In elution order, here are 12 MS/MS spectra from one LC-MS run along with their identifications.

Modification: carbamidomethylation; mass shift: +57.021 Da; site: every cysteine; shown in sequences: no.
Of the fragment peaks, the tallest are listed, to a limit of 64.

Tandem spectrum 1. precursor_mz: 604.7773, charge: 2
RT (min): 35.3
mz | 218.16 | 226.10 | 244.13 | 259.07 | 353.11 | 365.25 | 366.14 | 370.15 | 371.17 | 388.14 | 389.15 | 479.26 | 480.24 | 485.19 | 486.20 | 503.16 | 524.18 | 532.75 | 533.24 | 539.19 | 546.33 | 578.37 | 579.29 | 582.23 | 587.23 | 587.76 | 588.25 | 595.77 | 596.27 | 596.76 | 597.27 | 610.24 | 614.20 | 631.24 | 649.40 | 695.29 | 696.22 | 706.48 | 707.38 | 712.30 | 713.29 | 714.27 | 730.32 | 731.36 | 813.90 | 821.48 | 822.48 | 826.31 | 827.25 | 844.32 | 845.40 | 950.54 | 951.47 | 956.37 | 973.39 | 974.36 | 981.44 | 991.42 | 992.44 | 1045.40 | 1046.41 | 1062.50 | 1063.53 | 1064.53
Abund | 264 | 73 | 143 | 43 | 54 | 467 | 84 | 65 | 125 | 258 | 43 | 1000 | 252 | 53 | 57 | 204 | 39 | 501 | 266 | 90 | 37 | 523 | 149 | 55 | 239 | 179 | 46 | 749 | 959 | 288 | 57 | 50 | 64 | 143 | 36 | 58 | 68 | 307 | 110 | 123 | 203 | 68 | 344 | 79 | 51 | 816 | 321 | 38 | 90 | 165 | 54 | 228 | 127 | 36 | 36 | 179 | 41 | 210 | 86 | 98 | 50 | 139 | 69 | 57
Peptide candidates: {"GSNEDQVNFAK": "high"}
Calculated monoisotopic mass: 1207.5469 Da | Species: Prymnesium parvum
Annotation: 218.16 -> y2 | 259.07 -> b3 | 365.25 -> y3 | 366.14 -> y3 M+1 | 370.15 -> b4-H2O | 371.17 -> b4-NH3 | 388.14 -> b4 | 389.15 -> b4 M+1 | 479.26 -> y4 | 480.24 -> y4 M+1 | 485.19 -> b5-H2O | 486.20 -> b5-NH3 | 503.16 -> b5 | 532.75 -> y9++ | 578.37 -> y5 | 579.29 -> y5 M+1 | 596.27 -> prec-H2O++ | 614.20 -> b6-NH3 | 631.24 -> b6 | 706.48 -> y6 | 707.38 -> y6 M+1 | 712.30 -> b7-H2O | 713.29 -> b7-NH3 | 714.27 -> b7-NH3 M+1 | 730.32 -> b7 | 731.36 -> b7 M+1 | 821.48 -> y7 | 822.48 -> y7 M+1 | 826.31 -> b8-H2O | 827.25 -> b8-NH3 | 844.32 -> b8 | 845.40 -> b8 M+1 | 950.54 -> y8 | 951.47 -> y8 M+1 | 973.39 -> b9-H2O | 974.36 -> b9-NH3 | 991.42 -> b9 | 992.44 -> b9 M+1 | 1045.40 -> b10-NH3 | 1062.50 -> b10 | 1063.53 -> b10 M+1

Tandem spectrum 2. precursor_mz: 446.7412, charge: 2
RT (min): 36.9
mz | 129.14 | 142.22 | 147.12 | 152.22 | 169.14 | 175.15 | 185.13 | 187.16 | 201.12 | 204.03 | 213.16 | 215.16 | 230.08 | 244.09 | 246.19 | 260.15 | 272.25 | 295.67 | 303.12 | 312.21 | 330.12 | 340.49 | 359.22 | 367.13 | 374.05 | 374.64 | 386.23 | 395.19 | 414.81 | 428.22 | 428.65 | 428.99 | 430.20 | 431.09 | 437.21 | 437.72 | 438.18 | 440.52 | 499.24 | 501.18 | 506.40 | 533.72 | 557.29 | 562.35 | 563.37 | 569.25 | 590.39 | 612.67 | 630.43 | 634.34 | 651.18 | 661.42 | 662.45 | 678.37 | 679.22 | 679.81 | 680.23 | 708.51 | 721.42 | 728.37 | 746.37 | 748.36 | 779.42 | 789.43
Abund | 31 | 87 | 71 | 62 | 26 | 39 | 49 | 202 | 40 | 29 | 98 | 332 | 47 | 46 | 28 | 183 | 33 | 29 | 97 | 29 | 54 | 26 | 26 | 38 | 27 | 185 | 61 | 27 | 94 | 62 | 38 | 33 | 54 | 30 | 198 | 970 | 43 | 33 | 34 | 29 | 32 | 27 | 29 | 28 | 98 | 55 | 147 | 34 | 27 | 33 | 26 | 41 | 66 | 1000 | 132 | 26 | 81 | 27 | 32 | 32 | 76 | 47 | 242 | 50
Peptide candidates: {"LTDLM(+15.99)GVK": "high"}
Calculated monoisotopic mass: 891.4736 Da | Species: Prymnesium parvum
Annotation: 129.14 -> y1-H2O | 147.12 -> y1 | 187.16 -> a2 | 215.16 -> b2 | 246.19 -> y2 | 303.12 -> y3 | 312.21 -> b3-H2O | 330.12 -> b3 | 437.72 -> prec-H2O++ | 562.35 -> a5 | 563.37 -> y5 | 590.39 -> b5 | 678.37 -> y6 | 679.22 -> y6 M+1 | 728.37 -> b7-H2O | 746.37 -> b7 | 779.42 -> y7

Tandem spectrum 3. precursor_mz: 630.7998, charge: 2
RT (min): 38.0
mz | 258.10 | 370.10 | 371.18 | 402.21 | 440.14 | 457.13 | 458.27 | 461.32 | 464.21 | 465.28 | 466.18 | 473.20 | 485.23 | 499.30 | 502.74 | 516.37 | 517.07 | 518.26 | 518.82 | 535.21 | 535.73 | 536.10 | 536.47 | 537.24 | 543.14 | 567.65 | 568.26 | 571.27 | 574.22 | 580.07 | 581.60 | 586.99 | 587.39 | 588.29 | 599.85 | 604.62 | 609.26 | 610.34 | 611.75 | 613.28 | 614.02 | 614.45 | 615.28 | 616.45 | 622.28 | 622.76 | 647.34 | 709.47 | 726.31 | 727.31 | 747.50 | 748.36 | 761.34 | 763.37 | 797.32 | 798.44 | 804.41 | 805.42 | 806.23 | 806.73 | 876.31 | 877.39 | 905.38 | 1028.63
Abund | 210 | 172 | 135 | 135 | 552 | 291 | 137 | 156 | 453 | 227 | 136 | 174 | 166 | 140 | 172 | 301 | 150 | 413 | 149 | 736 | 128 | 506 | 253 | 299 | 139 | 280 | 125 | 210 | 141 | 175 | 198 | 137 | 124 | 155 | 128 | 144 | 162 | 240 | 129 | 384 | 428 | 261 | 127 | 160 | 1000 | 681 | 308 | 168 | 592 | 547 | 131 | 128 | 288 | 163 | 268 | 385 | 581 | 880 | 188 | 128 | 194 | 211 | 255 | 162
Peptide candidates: {"GAEQAGLVACER": "fairly high"}
Calculated monoisotopic mass: 1259.5928 Da | Species: Prymnesium parvum
Annotation: 258.10 -> b3 | 440.14 -> b5-NH3 | 457.13 -> b5 | 464.21 -> y3 | 535.21 -> y4 | 609.26 -> b7-H2O | 622.76 -> prec-NH3++ | 726.31 -> b8 | 797.32 -> b9 | 804.41 -> y7

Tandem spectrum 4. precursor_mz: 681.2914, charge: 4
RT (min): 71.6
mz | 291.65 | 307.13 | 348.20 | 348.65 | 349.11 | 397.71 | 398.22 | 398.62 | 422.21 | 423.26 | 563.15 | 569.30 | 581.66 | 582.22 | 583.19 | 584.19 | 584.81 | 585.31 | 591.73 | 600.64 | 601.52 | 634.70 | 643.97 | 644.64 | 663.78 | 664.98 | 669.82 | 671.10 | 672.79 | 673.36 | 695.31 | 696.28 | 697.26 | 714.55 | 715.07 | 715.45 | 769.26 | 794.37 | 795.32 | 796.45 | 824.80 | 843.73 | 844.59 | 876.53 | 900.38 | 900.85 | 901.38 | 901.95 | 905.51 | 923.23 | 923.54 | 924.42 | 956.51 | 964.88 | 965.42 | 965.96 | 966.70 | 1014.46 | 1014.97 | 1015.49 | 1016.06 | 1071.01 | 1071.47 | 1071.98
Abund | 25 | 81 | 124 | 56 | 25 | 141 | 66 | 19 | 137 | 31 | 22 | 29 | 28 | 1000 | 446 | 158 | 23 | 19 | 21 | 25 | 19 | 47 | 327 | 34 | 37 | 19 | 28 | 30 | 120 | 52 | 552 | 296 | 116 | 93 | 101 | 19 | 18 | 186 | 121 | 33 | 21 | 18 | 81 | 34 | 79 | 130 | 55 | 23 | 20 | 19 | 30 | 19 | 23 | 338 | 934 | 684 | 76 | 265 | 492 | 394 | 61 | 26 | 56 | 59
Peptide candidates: {"FGAGKEEEVQEDHDDLEVLCDCK": "fairly high"}
Calculated monoisotopic mass: 2721.1534 Da | Species: Prymnesium parvum
Annotation: 291.65 -> y4++ | 307.13 -> y2 | 348.20 -> y5++ | 397.71 -> y6++ | 422.21 -> y3 | 423.26 -> y3 M+1 | 582.22 -> y4 | 583.19 -> y4 M+1 | 643.97 -> b17+++ | 695.31 -> y5 | 696.28 -> y5 M+1 | 714.55 -> b19+++ | 794.37 -> y6 | 795.32 -> y6 M+1 | 900.85 -> b16++ | 923.54 -> y7 | 924.42 -> y7 M+1 | 964.88 -> b17++ | 1014.46 -> b18++ | 1071.01 -> b19++

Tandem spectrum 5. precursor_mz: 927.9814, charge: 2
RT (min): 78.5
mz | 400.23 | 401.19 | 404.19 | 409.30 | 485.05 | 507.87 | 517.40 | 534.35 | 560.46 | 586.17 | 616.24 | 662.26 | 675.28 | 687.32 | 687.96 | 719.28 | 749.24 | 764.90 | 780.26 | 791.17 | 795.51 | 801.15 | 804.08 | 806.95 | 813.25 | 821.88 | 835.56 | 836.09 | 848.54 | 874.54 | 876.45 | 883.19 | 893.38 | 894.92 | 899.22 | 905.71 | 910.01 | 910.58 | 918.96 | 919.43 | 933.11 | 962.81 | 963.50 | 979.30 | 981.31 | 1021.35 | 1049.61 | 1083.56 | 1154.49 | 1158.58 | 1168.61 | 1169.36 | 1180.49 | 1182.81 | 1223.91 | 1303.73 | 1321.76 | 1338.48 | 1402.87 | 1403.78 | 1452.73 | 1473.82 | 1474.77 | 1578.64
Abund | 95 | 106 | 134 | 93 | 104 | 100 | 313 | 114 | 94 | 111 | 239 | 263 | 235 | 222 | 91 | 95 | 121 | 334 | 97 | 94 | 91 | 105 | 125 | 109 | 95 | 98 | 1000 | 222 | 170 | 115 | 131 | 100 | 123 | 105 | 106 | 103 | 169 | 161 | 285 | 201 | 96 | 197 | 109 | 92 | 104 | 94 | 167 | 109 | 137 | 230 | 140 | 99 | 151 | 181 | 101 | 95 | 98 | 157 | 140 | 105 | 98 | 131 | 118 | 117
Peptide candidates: {"GQPVAGGSNESLAAVIQTR": "fairly high"}
Calculated monoisotopic mass: 1853.9595 Da | Species: Prymnesium parvum
Annotation: 404.19 -> y3 | 517.40 -> y4 | 616.24 -> y5 | 687.32 -> y6 | 835.56 -> y17++ | 918.96 -> prec-H2O++ | 1168.61 -> b13 | 1338.48 -> b15 | 1402.87 -> y14 | 1403.78 -> y14 M+1 | 1473.82 -> y15 | 1474.77 -> y15 M+1

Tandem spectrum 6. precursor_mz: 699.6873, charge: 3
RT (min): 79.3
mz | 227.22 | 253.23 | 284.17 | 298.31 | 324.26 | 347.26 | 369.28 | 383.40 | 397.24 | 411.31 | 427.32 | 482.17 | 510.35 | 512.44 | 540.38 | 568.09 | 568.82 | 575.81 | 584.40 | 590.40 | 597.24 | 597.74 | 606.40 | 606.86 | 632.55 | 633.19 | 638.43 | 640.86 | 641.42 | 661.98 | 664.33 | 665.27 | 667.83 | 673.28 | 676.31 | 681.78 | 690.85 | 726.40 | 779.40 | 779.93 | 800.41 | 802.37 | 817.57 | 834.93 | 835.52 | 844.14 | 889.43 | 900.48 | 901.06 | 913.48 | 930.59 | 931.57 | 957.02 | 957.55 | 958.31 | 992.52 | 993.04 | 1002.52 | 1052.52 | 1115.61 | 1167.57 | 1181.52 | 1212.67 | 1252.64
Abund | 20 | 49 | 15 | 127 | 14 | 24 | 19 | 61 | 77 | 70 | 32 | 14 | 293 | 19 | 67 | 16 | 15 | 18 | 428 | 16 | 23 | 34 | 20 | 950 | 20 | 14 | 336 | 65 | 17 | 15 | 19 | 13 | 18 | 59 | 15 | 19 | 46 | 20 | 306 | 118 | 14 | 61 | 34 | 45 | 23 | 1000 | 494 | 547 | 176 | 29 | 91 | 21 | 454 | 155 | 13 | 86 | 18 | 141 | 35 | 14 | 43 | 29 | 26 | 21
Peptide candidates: {"LALIEYNIPNHESGVGGADK": "fairly high"}
Calculated monoisotopic mass: 2096.0538 Da | Species: Prymnesium parvum
Annotation: 298.31 -> b3 | 383.40 -> a4 | 411.31 -> b4 | 540.38 -> b5 | 584.40 -> y12++ | 638.43 -> y18+++ | 640.86 -> y13++ | 673.28 -> y8-NH3 | 779.40 -> y15++ | 802.37 -> y9-NH3 | 817.57 -> b7 | 834.93 -> y16-H2O++ | 844.14 -> y16++ | 900.48 -> y17++ | 913.48 -> b8-NH3 | 930.59 -> b8 | 931.57 -> b8 M+1 | 957.02 -> y18++ | 992.52 -> y19++ | 1052.52 -> y11-H2O | 1167.57 -> y12

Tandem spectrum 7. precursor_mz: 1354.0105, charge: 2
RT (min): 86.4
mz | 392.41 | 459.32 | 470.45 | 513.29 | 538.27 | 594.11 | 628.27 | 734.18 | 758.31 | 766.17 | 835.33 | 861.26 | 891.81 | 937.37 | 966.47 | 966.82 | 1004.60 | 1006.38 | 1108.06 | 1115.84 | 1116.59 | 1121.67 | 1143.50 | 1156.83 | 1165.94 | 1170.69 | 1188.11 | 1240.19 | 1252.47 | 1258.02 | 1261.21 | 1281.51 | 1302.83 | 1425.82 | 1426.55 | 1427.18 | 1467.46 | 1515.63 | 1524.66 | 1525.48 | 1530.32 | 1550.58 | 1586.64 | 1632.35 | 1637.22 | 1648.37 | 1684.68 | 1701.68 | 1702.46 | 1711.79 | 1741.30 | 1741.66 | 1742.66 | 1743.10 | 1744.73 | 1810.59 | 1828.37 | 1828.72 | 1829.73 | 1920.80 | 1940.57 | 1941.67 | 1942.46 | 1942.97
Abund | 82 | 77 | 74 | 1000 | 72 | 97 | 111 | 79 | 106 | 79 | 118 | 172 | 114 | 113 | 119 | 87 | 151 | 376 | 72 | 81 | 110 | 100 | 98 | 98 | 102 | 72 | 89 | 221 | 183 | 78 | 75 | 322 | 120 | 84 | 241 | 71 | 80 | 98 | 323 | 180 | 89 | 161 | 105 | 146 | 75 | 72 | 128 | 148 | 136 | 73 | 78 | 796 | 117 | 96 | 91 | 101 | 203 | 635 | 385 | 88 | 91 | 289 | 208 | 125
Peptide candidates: {"ACSDCTALSGCGWCDGSSFDPSGPR": "high"}
Calculated monoisotopic mass: 2706.0203 Da | Species: Prymnesium parvum
Annotation: 513.29 -> y5 | 594.11 -> b5 | 628.27 -> y6 | 734.18 -> y13++ | 758.31 -> y7-NH3 | 766.17 -> b7 | 861.26 -> b8-H2O | 966.47 -> b9 | 1006.38 -> y10 | 1121.67 -> y11 | 1281.51 -> y12 | 1426.55 -> b13 | 1467.46 -> y13 | 1524.66 -> y14 | 1525.48 -> y14 M+1 | 1586.64 -> b14 | 1684.68 -> y15 | 1701.68 -> b15 | 1741.66 -> y16 | 1742.66 -> y16 M+1 | 1828.72 -> y17 | 1829.73 -> y17 M+1 | 1941.67 -> y18

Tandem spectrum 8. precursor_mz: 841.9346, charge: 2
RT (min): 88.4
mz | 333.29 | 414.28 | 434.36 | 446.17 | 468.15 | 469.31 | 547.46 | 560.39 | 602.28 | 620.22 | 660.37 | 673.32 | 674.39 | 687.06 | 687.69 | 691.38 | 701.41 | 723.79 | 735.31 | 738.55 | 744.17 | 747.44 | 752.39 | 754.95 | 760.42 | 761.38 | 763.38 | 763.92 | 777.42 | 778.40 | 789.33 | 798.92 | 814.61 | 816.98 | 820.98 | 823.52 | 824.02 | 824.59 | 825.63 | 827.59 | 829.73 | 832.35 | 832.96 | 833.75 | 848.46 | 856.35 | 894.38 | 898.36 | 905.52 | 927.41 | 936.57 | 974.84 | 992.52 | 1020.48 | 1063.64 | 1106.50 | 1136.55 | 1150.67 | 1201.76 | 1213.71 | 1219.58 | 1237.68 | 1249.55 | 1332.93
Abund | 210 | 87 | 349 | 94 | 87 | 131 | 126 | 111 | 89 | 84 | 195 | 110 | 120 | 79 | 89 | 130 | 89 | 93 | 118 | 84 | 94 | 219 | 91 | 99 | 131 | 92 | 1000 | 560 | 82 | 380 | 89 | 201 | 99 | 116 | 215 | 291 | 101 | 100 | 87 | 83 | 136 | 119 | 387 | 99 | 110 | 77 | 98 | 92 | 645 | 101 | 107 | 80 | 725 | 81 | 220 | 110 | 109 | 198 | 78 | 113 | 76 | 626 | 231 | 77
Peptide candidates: {"AFNISSASGTSLLTSAR": "high"}
Calculated monoisotopic mass: 1681.8635 Da | Species: Prymnesium parvum
Annotation: 333.29 -> y3 or b3 | 434.36 -> y4 | 446.17 -> b4 | 547.46 -> y5 | 602.28 -> b6-H2O | 620.22 -> b6 | 660.37 -> y6 | 673.32 -> b7-H2O | 674.39 -> b7-NH3 | 691.38 -> b7 | 747.44 -> y7 | 760.42 -> b8-H2O | 778.40 -> b8 | 832.96 -> prec-H2O++ | 848.46 -> y8 | 905.52 -> y9 | 936.57 -> b10 | 992.52 -> y10 | 1063.64 -> y11 | 1136.55 -> b12 | 1150.67 -> y12 | 1219.58 -> y13-H2O | 1237.68 -> y13 | 1249.55 -> b13

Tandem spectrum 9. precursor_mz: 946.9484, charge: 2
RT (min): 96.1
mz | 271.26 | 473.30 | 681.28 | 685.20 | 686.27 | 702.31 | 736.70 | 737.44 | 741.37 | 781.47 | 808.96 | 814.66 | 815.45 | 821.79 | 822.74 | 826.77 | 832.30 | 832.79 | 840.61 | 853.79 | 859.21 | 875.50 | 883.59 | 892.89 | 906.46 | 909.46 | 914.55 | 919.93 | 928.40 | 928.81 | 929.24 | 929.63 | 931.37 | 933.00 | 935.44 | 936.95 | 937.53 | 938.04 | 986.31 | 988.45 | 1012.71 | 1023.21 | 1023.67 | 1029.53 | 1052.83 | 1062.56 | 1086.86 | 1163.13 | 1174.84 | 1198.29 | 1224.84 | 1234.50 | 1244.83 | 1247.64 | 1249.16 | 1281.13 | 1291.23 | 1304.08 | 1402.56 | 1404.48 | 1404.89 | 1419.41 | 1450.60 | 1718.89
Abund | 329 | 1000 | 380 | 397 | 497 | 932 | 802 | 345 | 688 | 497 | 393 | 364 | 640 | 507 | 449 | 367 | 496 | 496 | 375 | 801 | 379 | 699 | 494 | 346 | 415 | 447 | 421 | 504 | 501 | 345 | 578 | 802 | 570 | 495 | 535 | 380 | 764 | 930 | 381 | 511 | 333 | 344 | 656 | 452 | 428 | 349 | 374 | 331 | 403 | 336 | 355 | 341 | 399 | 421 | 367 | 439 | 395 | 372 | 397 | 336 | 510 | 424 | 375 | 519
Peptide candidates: {"SVSSQCGSADVLEELGVR": "fairly high"}
Calculated monoisotopic mass: 1891.8946 Da | Species: Prymnesium parvum
Annotation: 702.31 -> y6 | 815.45 -> y7 | 914.55 -> y8 | 938.04 -> prec-H2O++ | 1029.53 -> y9 | 1244.83 -> y12 | 1404.89 -> y13 | 1718.89 -> b17

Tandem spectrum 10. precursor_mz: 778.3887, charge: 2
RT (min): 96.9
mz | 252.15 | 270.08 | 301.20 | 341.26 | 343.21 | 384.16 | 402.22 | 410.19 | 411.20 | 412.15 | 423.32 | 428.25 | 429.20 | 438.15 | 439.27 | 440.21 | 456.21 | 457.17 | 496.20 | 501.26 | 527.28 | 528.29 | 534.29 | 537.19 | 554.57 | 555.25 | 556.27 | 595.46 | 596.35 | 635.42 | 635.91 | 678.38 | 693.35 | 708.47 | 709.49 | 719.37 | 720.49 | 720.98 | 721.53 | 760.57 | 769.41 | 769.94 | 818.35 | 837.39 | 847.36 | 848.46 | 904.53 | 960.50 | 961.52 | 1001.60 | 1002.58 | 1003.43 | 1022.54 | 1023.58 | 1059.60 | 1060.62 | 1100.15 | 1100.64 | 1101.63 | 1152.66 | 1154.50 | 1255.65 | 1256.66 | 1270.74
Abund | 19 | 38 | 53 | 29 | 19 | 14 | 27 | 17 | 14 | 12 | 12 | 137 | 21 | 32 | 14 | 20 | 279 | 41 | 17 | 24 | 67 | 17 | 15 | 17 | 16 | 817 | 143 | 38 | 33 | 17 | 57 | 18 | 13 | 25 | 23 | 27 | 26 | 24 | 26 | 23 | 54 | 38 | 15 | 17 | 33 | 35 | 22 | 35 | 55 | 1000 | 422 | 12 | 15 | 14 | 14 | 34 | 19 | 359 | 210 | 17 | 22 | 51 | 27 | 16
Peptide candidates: {"DPGWVPPELYTPGK": "high"}
Calculated monoisotopic mass: 1554.7718 Da | Species: Prymnesium parvum
Annotation: 270.08 -> b3 | 301.20 -> y3 | 402.22 -> y4 | 428.25 -> a4 | 438.15 -> b4-H2O | 456.21 -> b4 | 457.17 -> b4 M+1 | 501.26 -> y9++ | 527.28 -> a5 | 555.25 -> b5 | 556.27 -> b5 M+1 | 678.38 -> y6 | 720.98 -> y13++ | 769.41 -> prec-H2O++ | 904.53 -> y8 | 1001.60 -> y9 | 1002.58 -> y9 M+1 | 1100.64 -> y10 | 1101.63 -> y10 M+1 | 1154.50 -> b10 | 1255.65 -> b11 | 1256.66 -> b11 M+1

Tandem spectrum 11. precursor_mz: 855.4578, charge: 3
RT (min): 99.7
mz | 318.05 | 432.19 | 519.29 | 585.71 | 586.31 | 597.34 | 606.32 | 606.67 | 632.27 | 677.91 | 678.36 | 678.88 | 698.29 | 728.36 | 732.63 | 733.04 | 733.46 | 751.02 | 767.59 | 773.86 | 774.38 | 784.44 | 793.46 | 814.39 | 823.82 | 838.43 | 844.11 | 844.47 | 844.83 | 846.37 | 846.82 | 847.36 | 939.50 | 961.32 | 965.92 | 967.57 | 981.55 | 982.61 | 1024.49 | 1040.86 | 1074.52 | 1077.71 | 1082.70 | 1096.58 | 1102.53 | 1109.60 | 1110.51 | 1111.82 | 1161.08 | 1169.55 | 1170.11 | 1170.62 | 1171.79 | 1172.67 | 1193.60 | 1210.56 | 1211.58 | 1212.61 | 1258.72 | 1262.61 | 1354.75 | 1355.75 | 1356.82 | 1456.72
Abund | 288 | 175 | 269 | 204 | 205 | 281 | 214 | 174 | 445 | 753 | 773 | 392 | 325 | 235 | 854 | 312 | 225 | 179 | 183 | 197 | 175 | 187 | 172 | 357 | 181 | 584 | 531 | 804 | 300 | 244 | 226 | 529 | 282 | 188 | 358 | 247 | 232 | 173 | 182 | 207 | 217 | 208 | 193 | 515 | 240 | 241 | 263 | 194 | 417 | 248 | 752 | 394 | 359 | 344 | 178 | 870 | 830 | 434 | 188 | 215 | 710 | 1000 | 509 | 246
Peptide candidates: {"VQFPSHVSVQTPSPTQIVLSGIDK": "fairly high"}
Calculated monoisotopic mass: 2563.3646 Da | Species: Prymnesium parvum
Annotation: 432.19 -> y4 | 519.29 -> y5 | 585.71 -> y11++ | 632.27 -> y6 | 678.36 -> y13++ | 698.29 -> b13++ or y20+++ | 728.36 -> y14++ | 844.47 -> y8 | 981.55 -> b9 | 982.61 -> b9 M+1 | 1109.60 -> b10 | 1169.55 -> y22++ | 1170.62 -> y11 | 1171.79 -> y11 M+1 | 1193.60 -> b11-NH3 | 1210.56 -> b11 | 1211.58 -> b11 M+1 | 1354.75 -> y13

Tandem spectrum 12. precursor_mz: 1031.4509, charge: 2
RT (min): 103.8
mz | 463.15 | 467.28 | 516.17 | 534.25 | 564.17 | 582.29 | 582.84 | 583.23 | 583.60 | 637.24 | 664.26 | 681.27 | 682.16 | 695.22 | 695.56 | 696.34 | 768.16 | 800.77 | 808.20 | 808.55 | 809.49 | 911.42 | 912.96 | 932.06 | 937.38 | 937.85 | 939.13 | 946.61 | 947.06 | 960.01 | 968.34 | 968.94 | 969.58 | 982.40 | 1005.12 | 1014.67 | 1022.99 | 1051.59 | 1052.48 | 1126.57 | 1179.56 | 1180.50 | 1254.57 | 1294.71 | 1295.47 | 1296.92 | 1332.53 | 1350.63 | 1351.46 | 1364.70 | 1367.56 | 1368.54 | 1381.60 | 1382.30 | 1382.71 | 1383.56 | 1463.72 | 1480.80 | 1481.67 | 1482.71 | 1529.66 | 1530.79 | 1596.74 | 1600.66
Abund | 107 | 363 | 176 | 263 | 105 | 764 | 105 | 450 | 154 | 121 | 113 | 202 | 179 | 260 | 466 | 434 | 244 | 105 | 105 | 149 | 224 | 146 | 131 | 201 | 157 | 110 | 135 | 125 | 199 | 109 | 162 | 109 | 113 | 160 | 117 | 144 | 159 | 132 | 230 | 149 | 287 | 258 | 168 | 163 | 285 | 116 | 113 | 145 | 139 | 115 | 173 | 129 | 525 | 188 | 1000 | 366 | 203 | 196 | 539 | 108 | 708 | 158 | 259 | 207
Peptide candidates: {"EAFDAFSDQDQLLDYER": "high"}
Calculated monoisotopic mass: 2060.8963 Da | Species: Prymnesium parvum
Annotation: 463.15 -> b4 | 467.28 -> y3 | 516.17 -> b5-H2O | 534.25 -> b5 | 582.29 -> y4 | 681.27 -> b6 | 695.22 -> y5 | 808.55 -> y6 | 1051.59 -> y8 | 1126.57 -> b10 | 1179.56 -> y9 | 1180.50 -> y9 M+1 | 1254.57 -> b11 | 1294.71 -> y10 | 1350.63 -> b12-NH3 | 1351.46 -> b12-NH3 M+1 | 1367.56 -> b12 | 1368.54 -> b12 M+1 | 1381.60 -> y11 | 1463.72 -> b13-NH3 | 1480.80 -> b13

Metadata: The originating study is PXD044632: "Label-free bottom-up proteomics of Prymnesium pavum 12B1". Organism(s): Prymnesium parvum. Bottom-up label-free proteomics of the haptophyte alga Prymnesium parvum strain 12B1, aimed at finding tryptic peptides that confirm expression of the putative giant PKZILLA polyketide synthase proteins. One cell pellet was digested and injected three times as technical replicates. Experimental condition: strain: 12B1; material: lyophilized cell pellet; extract: tryptic peptides (urea/SDS lysate). The proteins were cleaved with trypsin. Instrument: Orbitrap Fusion (fragmentation by CID). Low-resolution MS/MS; allow 0.5 m/z on fragment masses.